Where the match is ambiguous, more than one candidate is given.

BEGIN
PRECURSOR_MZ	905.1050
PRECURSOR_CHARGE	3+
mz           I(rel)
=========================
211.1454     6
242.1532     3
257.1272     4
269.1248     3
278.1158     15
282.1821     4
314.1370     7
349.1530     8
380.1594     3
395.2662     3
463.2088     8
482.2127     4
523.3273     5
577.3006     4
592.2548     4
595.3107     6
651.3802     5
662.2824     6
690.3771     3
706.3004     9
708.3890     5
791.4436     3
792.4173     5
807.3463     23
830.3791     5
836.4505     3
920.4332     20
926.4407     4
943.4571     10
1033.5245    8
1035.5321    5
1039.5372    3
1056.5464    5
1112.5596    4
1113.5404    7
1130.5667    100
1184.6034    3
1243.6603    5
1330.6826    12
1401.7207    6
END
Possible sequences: {"YNAPDTPALLQQASLPLLTNEQC[Carbamidomethyl]R": "99%"}
Modifications: carbamidomethylation on C23
Chemical formula: C117H189N33O39S
Precursor error: -22.4 ppm
Share of listed intensity explained: 86%
Bond coverage: 17 of 23
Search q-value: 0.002
Measured neutral mass: 2712.293 Da
Order not fixed by the main ion series: Y1-N2, P4-T6, P7-A8, Q22-R24
Fragment ions:
ion	m/z
int. LP	211.1454
int. LQ	242.1532
int. QQ	257.1272
b2	278.1158
int. PAL	282.1821
int. PDT	314.1370
b3	349.1530
int. PALL	395.2662
y3	463.2088
int. PALLQ	523.3273
y4	592.2548
int. PDTPAL	595.3107
b6	662.2824
y5	706.3004
y6	807.3463
b8	830.3791
y7	920.4332
b9-NH3	926.4407
b9	943.4571
y8	1033.5245
b10	1056.5464
y9-H2O	1112.5596
y9-NH3	1113.5404
y9	1130.5667
b11	1184.6034
y10	1243.6603
y11	1330.6826
y12	1401.7207

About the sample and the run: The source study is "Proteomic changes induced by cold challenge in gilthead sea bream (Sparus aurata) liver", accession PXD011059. Material from Sparus aurata was analysed. Sample details: material: liver (pool of three fish); time: t1 (end of 4-week cooling to 11 °C); medium: experimental feed formulation; setting: recirculating aquaculture system tanks; extract: urea/thiourea/CHAPS protein extract, filter-aided tryptic digest. The digestion used trypsin. The experiment used Q-Tof Ultima as its mass spectrometer.